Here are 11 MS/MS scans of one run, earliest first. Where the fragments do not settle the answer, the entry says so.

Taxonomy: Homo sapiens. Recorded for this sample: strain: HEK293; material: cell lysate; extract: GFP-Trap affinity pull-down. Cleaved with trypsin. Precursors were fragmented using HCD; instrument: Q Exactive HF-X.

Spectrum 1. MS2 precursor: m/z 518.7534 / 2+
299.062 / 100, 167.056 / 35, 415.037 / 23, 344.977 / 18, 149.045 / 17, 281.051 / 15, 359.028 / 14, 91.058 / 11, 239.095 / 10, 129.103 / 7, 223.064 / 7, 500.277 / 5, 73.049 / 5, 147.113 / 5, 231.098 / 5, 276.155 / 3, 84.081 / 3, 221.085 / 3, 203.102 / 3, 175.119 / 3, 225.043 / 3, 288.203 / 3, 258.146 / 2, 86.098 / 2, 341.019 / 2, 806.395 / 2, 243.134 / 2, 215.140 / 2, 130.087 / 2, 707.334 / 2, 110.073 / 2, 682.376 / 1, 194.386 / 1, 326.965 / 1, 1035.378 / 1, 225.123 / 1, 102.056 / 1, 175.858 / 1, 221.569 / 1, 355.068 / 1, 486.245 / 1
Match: TEVAECKEK, very likely
Observed mass: 1035.492 Da
Peak assignments:
- 84.081: Imm-K-NH3
- 102.056: Imm-E
- 129.103: y1-H2O
- 130.087: y1-NH3
- 147.113: y1
- 203.102: a2
- 231.098: b2
- 258.146: y2-H2O
- 276.155: y2
- 707.334: y6

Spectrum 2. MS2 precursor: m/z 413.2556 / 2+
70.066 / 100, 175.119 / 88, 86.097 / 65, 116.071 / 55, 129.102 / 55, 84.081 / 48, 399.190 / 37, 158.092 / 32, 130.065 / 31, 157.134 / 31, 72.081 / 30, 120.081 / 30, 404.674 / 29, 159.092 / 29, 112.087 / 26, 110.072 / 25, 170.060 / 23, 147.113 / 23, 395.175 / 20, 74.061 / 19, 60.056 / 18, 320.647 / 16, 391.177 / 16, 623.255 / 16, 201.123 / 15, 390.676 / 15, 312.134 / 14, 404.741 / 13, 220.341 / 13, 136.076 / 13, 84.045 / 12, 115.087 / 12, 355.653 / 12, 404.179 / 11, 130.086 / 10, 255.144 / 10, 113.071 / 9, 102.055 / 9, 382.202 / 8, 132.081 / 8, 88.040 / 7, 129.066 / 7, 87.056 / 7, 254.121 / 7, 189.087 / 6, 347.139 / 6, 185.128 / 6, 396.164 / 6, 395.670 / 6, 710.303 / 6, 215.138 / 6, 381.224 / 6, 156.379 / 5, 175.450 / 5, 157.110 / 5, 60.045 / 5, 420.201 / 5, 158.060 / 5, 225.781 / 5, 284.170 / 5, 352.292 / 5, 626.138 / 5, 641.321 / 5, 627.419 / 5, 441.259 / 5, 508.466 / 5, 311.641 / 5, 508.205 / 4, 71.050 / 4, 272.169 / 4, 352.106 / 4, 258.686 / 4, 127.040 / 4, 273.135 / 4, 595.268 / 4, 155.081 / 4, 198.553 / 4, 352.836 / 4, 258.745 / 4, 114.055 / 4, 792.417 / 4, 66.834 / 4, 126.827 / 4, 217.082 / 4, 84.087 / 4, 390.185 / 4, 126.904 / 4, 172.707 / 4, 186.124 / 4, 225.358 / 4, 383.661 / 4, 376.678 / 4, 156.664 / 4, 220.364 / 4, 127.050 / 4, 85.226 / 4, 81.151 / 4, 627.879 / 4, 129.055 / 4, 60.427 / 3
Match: RAVNLPR, likely
Observed mass: 824.497 Da
Peak assignments:
- 70.066: Imm-P
- 72.081: Imm-V
- 86.097: Imm-L/I
- 87.056: Imm-N
- 112.087: Imm-R-NH3
- 157.110: y1-H2O
- 158.092: y1-NH3
- 175.119: y1
- 255.144: y2-NH3
- 272.169: y2
- 404.741: p-NH3²⁺
- 441.259: b4

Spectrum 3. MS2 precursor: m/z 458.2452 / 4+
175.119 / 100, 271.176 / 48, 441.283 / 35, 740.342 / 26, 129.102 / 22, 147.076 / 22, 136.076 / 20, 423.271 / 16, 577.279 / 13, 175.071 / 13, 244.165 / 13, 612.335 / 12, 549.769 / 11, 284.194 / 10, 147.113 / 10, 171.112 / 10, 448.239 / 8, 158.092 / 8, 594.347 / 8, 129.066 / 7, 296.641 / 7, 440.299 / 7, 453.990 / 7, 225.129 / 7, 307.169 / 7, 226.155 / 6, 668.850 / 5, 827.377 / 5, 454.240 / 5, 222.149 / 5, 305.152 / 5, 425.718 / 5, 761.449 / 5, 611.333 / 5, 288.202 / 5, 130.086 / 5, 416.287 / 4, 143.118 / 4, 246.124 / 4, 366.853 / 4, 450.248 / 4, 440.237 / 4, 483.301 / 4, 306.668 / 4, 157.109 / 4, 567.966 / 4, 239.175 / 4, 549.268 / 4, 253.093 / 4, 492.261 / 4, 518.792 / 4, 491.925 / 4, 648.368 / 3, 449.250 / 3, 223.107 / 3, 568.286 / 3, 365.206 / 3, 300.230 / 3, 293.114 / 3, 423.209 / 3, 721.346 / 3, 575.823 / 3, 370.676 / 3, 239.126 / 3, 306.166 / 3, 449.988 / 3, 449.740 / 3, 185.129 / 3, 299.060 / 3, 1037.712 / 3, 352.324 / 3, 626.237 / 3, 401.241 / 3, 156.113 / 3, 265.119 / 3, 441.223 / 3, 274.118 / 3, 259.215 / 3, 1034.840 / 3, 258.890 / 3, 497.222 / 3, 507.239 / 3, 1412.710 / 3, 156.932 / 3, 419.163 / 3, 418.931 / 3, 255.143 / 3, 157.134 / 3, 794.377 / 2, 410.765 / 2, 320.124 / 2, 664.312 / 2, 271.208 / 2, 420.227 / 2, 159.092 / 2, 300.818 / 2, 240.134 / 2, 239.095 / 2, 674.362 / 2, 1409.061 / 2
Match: KDLHDANTDLIGRHPK, very likely
Observed mass: 1828.952 Da
Peak assignments:
- 129.102: y1-H2O
- 130.086: y1-NH3
- 147.113: y1
- 226.155: y2-H2O
- 239.126: b4-NH3²⁺
- 244.165: y2
- 296.641: b5-NH3²⁺
- 305.152: b5²⁺
- 410.765: y7²⁺
- 453.990: p-NH3⁴⁺
- 454.240: p-NH3⁴⁺ isotope
- 491.925: y13³⁺
- 492.261: y13³⁺ isotope
- 497.222: b9-NH3²⁺
- 518.792: y9²⁺
- 567.966: y15³⁺
- 575.823: y10²⁺
- 594.347: y5
- 611.333: y11²⁺
- 668.850: y12²⁺
- 794.377: b7

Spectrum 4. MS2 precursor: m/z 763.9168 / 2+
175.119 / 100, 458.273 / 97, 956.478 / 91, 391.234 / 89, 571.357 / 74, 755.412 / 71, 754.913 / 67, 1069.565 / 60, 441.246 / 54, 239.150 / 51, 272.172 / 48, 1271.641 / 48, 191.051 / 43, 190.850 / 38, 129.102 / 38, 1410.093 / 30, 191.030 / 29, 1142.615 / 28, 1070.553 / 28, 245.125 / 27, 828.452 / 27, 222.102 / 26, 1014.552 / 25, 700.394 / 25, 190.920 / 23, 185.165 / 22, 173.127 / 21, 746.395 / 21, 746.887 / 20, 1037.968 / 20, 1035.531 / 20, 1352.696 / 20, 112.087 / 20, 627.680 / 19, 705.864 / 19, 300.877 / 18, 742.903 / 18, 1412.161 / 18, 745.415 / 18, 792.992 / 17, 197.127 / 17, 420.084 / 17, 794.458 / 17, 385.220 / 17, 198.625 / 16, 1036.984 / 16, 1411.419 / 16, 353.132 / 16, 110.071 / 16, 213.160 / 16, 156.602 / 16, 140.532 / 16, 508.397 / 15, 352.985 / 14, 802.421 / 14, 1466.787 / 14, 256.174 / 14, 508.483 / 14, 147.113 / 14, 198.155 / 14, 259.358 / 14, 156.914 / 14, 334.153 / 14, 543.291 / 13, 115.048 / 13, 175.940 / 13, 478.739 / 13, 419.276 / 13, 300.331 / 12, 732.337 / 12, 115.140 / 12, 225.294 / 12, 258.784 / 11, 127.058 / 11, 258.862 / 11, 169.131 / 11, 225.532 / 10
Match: SKNKLEVTVESHR, very likely
Observed mass: 1525.819 Da
Peak assignments:
- 110.071: Imm-H
- 112.087: Imm-R-NH3
- 175.119: y1
- 391.234: b7-H2O²⁺
- 441.246: b4-NH3
- 458.273: b4
- 478.739: y8²⁺
- 571.357: b5
- 700.394: b6
- 754.913: p-H2O²⁺
- 755.412: p-NH3²⁺
- 956.478: y8
- 1069.565: y9

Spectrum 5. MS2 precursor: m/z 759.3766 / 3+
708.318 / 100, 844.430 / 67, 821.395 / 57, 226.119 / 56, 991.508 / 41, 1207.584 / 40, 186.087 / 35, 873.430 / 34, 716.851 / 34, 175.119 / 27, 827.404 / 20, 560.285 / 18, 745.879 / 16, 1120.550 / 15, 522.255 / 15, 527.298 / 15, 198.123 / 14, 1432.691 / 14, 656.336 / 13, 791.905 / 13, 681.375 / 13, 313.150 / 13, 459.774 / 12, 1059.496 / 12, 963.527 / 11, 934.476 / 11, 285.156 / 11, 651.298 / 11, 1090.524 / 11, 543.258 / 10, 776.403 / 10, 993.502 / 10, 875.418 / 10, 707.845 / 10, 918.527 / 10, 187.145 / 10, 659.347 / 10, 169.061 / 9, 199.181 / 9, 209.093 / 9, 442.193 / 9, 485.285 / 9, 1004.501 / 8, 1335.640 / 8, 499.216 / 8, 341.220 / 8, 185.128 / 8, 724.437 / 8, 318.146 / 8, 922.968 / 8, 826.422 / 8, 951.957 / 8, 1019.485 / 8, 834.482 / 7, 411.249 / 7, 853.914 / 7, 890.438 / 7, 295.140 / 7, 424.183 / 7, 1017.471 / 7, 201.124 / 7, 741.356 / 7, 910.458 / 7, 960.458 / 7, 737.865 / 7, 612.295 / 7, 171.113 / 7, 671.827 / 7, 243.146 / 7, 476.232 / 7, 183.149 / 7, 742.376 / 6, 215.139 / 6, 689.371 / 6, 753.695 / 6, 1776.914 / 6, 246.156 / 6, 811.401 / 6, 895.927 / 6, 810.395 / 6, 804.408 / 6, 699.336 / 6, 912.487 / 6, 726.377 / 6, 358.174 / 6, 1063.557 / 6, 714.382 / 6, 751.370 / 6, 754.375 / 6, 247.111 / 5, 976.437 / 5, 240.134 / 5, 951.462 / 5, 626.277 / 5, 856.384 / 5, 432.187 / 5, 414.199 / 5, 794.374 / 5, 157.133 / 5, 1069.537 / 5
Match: GQVKNPGYPQSEGLLGECMIR, near certain
Observed mass: 2275.108 Da
Peak assignments:
- 169.061: b2-NH3
- 171.113: internal-GL
- 175.119: y1
- 186.087: b2
- 198.123: b4-H2O²⁺
- 226.119: internal-PQ
- 243.146: internal-KN
- 285.156: b3
- 295.140: internal-PQS-H2O
- 313.150: internal-PQS
- 318.146: internal-PGY
- 341.220: internal-GLLG
- 432.187: internal-NPGY
- 442.193: internal-PQSE
- 499.216: internal-PQSEG
- 522.255: y4
- 527.298: b5
- 543.258: internal-PGYPQ
- 651.298: y5
- 671.827: b13²⁺
- 681.375: b7
- 707.845: y13-H2O²⁺
- 708.318: y6
- 716.851: y13²⁺
- 753.695: p-NH3³⁺
- 776.403: b15-NH3²⁺
- 804.408: b16-H2O²⁺
- 821.395: y7
- 826.422: b8-H2O
- 827.404: b8-NH3
- 844.430: b8
- 875.418: y16²⁺
- 934.476: y8
- 991.508: y9
- 1069.537: b10
- 1120.550: y10
- 1207.584: y11
- 1335.640: y12
- 1432.691: y13

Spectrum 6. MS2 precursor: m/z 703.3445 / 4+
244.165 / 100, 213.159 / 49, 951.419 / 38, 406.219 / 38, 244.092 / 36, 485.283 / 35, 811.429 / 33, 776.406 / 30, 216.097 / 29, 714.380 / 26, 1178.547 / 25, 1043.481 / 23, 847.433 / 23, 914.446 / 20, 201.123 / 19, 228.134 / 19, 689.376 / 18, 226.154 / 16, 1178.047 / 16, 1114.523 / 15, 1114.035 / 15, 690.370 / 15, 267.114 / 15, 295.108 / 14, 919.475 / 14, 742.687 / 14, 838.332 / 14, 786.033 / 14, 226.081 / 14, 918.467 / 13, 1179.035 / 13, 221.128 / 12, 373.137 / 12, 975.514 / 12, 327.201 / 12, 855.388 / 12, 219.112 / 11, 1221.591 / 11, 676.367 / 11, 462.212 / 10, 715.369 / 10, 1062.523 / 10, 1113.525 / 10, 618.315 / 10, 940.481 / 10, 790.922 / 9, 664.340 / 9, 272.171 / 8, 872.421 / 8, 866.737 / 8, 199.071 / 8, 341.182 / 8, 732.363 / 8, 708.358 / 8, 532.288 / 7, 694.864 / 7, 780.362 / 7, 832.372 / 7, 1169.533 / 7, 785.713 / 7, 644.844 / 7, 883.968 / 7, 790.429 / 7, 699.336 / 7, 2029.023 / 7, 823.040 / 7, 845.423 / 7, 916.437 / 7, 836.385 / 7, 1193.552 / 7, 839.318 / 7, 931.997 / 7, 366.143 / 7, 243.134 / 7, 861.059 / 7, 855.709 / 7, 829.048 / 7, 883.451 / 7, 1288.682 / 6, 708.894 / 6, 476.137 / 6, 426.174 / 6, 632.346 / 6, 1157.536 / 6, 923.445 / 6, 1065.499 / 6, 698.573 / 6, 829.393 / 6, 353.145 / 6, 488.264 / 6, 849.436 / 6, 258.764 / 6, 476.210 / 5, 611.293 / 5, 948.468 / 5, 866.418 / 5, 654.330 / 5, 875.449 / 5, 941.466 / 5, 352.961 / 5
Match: VLNEECDQNWYKAELNGKDGFIPK, near certain
Observed mass: 2809.349 Da
Peak assignments:
- 213.159: b2
- 226.154: y2-H2O
- 244.165: y2
- 327.201: b3
- 488.264: y9²⁺
- 644.844: y12²⁺
- 676.367: y6
- 708.358: y18³⁺
- 708.894: y13²⁺
- 742.687: y19³⁺
- 785.713: y20³⁺
- 790.429: y14²⁺
- 866.737: y22³⁺
- 883.451: y15²⁺
- 940.481: y16²⁺
- 975.514: y9
- 1113.525: y19²⁺
- 1114.035: y19²⁺ isotope
- 1169.533: y20-NH3²⁺
- 1178.047: y20²⁺
- 1178.547: y20²⁺ isotope
- 1288.682: y12

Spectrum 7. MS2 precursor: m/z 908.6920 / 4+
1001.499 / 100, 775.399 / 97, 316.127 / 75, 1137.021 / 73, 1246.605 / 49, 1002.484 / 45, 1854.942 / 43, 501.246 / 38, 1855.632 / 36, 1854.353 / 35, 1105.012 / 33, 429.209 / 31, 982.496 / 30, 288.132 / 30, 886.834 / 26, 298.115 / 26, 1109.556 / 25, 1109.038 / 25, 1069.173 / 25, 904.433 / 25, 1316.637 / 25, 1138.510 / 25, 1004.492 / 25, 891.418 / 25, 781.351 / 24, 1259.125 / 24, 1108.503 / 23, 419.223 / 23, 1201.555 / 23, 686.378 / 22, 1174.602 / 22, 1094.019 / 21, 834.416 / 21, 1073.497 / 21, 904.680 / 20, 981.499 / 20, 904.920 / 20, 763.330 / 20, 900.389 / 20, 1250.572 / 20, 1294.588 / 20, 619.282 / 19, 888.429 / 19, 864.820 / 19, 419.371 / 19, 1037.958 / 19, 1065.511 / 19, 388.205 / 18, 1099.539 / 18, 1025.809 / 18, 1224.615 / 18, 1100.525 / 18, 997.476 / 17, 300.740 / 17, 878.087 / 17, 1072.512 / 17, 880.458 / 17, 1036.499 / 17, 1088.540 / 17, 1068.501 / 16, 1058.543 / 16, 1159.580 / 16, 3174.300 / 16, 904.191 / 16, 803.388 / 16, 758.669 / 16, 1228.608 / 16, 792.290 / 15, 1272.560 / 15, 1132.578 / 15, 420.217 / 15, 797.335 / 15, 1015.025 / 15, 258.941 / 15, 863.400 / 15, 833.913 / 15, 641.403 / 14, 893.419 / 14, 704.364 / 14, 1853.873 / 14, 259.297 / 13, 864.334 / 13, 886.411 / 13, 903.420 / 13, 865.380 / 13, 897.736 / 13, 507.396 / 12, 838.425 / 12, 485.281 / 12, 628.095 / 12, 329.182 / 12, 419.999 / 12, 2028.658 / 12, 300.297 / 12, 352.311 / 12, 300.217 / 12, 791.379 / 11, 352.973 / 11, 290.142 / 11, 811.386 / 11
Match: EWIKPIMFSGGIGSM(ox)EADHISKEAPEPGM(ox)EVVK, very likely
Observed mass: 3630.739 Da
Peak assignments:
- 288.132: a2
- 298.115: b2-H2O
- 316.127: b2
- 388.205: y7²⁺
- 429.209: b3
- 501.246: y9²⁺
- 775.399: y7
- 833.913: y15²⁺
- 834.416: y15²⁺ isotope
- 880.458: b7-H2O
- 886.411: y8-H2O
- 891.418: y16²⁺
- 904.191: p-H2O⁴⁺
- 904.433: y8
- 1001.499: y9
- 1004.492: b28³⁺
- 1025.809: y29³⁺
- 1068.501: y30³⁺
- 1072.512: y10
- 1099.539: b20-H2O²⁺
- 1105.012: y21-CH4SO²⁺
- 1108.503: y20²⁺
- 1132.578: b9
- 1137.021: y21²⁺
- 1201.555: y11
- 1228.608: b11-H2O
- 1246.605: b11
- 1250.572: y24²⁺

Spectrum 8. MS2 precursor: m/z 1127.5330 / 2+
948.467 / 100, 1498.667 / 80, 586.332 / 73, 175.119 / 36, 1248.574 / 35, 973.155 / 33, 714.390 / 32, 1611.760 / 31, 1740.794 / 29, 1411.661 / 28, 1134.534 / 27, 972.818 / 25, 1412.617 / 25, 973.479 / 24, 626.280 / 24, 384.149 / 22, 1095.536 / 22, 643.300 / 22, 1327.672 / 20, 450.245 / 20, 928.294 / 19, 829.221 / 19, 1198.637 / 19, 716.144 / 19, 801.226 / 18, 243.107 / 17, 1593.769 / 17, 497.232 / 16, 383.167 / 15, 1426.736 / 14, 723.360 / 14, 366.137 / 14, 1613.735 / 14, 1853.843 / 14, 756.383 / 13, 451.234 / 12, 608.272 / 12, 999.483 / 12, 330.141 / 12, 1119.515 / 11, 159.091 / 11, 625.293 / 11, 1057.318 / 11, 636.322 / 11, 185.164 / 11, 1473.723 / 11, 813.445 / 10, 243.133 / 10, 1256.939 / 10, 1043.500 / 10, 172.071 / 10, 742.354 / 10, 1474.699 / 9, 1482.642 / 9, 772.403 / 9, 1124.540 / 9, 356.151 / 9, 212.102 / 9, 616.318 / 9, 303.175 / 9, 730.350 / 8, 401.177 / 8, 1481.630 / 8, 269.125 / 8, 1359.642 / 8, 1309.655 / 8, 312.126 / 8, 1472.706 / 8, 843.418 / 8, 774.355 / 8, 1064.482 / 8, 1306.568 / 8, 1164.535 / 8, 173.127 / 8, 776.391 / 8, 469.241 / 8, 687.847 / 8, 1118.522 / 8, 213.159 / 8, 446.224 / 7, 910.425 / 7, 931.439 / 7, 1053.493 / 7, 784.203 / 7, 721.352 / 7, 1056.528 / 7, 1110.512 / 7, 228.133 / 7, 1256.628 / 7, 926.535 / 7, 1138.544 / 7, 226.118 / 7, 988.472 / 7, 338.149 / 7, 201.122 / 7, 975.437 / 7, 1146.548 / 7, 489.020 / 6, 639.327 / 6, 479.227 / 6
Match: NGASALEISYNGEPQSWFQR, near certain
Observed mass: 2253.051 Da
Peak assignments:
- 159.091: Imm-W
- 172.071: b2
- 173.127: internal-IS-CO
- 175.119: y1
- 201.122: internal-IS
- 226.118: internal-PQ
- 243.107: b3
- 243.133: internal-LE
- 303.175: y2
- 312.126: b4-H2O
- 330.141: b4
- 383.167: b5-H2O
- 384.149: b5-NH3
- 401.177: b5
- 450.245: y3
- 497.232: b6-NH3
- 625.293: b7-H2O
- 626.280: b7-NH3
- 636.322: y4
- 643.300: b7
- 723.360: y5
- 756.383: b8
- 774.355: internal-PQSWFQ
- 843.418: b9
- 931.439: y7-NH3
- 948.467: y7
- 988.472: b10-H2O
- 1118.522: p-H2O²⁺
- 1134.534: y9
- 1248.574: y10
- 1306.568: b13
- 1481.630: y12-NH3
- 1482.642: y12-NH3 isotope
- 1498.667: y12
- 1611.760: y13
- 1740.794: y14

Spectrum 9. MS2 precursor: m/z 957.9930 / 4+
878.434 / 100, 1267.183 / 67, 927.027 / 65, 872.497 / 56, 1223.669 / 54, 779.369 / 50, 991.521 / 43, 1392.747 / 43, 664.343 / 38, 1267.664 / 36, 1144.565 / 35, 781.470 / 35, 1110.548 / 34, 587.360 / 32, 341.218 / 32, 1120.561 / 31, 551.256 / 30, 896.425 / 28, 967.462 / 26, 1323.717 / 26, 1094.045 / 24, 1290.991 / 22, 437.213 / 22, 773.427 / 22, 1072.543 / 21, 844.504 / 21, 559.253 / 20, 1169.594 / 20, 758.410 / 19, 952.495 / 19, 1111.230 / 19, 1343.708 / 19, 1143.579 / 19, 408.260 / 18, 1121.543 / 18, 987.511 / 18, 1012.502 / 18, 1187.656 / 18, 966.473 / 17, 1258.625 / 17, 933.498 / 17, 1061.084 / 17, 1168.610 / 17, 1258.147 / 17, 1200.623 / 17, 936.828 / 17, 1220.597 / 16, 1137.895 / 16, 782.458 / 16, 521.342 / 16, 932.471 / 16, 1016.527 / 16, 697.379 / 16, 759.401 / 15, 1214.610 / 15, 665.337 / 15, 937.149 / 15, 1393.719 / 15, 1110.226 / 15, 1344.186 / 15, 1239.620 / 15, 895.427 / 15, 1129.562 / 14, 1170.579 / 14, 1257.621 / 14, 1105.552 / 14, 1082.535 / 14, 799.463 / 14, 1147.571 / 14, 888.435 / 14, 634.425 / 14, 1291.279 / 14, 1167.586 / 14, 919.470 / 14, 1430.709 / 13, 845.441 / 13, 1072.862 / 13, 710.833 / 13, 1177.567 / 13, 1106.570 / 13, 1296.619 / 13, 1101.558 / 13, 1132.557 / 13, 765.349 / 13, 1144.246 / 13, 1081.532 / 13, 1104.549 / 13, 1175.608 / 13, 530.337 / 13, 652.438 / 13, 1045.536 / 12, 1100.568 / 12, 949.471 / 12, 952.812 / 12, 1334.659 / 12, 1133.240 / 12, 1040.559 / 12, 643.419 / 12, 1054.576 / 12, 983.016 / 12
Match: FRLEQVVPAFQDLVYGWNRHEVASVEGDPVIMK, very likely
Observed mass: 3827.943 Da
Peak assignments:
- 587.360: y5
- 759.401: y7
- 773.427: b6
- 844.504: a7
- 872.497: b7
- 888.435: y8
- 987.511: y9
- 1012.502: y18²⁺
- 1016.527: b17-NH3²⁺
- 1081.532: b28³⁺
- 1094.045: y19²⁺
- 1143.579: y20²⁺
- 1187.656: b10
- 1257.621: y22²⁺
- 1430.709: y25²⁺

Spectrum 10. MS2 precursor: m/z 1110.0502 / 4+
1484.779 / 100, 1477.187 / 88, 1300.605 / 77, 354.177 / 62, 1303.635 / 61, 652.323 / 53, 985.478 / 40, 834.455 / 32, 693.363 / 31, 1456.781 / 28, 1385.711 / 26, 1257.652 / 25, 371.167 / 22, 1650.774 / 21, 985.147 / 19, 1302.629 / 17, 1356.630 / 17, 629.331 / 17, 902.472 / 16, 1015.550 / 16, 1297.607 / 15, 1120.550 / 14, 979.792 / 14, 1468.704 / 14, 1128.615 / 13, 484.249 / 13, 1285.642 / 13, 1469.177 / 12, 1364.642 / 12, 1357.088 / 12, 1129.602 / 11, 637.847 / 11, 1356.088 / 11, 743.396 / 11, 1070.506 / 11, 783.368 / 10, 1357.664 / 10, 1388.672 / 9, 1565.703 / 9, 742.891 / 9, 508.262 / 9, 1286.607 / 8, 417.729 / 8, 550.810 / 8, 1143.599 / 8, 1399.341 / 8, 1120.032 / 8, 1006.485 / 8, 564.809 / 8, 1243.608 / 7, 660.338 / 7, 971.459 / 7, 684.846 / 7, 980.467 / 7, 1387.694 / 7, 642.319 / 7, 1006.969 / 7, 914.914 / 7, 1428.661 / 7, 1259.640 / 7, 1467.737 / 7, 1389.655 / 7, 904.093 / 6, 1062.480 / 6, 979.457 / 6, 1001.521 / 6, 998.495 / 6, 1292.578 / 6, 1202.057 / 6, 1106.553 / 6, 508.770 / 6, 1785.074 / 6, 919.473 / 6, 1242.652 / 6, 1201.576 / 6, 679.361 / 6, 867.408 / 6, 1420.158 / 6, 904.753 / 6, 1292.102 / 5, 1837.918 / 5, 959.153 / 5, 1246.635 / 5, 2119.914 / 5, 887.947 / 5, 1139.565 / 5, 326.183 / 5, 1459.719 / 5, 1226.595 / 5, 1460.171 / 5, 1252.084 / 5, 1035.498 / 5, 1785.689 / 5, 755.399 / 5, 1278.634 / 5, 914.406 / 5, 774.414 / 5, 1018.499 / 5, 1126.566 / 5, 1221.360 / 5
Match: NQQIFLRDIEQVPQQPTYVQALFDFDPQEDGELGFRR, near certain
Observed mass: 4436.172 Da
Peak assignments:
- 354.177: internal-PQQ
- 371.167: b3
- 417.729: y7²⁺
- 484.249: b4
- 508.262: b8²⁺
- 564.809: b9²⁺
- 629.331: b10²⁺
- 652.323: y11²⁺
- 684.846: b11-NH3²⁺
- 693.363: b11²⁺
- 742.891: b12²⁺
- 743.396: b12²⁺ isotope
- 783.368: y13²⁺
- 834.455: y7
- 867.408: y22³⁺
- 914.406: y15²⁺
- 914.914: y15²⁺ isotope
- 919.473: b15²⁺
- 985.147: y25³⁺
- 985.478: y25³⁺ isotope
- 998.495: b8-NH3
- 1006.485: y17²⁺
- 1015.550: b8
- 1070.506: y18²⁺
- 1120.032: y19²⁺
- 1128.615: b9
- 1201.576: y20²⁺
- 1243.608: y21-NH3²⁺
- 1252.084: y21²⁺
- 1257.652: b10
- 1285.642: y11-H2O
- 1286.607: y11-NH3
- 1292.102: y22-NH3²⁺
- 1300.605: y22²⁺
- 1303.635: y11
- 1364.642: y23²⁺
- 1385.711: b11
- 1420.158: y24-NH3²⁺
- 1428.661: y24²⁺
- 1456.781: a12
- 1467.737: b12-NH3
- 1468.704: y25-NH3²⁺
- 1477.187: y25²⁺
- 1484.779: b12

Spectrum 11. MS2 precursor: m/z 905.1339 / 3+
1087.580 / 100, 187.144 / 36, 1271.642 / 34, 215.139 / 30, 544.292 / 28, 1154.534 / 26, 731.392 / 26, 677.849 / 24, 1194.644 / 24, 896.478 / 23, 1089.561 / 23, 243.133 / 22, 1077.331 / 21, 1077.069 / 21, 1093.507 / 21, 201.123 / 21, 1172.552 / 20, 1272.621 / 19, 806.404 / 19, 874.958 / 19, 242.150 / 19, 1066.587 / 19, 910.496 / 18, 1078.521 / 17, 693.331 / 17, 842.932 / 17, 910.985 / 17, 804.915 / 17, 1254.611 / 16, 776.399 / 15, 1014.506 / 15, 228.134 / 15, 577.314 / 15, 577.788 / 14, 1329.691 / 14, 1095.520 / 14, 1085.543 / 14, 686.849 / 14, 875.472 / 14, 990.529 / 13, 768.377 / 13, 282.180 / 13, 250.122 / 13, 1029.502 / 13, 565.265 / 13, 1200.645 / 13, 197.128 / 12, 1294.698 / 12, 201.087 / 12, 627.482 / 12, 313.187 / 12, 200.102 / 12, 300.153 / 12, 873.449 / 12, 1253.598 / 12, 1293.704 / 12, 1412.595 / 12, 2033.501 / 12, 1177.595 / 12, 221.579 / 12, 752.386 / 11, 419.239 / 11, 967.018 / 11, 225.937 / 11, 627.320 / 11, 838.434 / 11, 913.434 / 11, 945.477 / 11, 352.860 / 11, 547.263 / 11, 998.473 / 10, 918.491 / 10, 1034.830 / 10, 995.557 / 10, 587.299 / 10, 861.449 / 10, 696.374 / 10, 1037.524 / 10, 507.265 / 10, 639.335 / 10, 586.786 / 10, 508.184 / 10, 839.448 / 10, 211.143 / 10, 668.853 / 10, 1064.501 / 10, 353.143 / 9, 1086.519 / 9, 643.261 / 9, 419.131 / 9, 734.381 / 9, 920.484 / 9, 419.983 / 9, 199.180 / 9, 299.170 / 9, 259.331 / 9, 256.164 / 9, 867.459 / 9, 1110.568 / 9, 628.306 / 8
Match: SSPVPHYMVSSVLELPALLQSIDCK, very likely
Observed mass: 2712.380 Da
Peak assignments:
- 250.122: y2
- 282.180: internal-LPA
- 544.292: y10²⁺
- 547.263: y5-H2O
- 565.265: y5
- 587.299: b6-H2O
- 693.331: y6
- 768.377: b7
- 804.915: b15-H2O²⁺
- 806.404: y7
- 945.477: b18-H2O²⁺
- 990.529: y9
- 998.473: b9
- 1087.580: y10
- 1154.534: b11-H2O
- 1172.552: b11
- 1200.645: y11
- 1253.598: b12-H2O
- 1254.611: b12-H2O isotope
- 1329.691: y12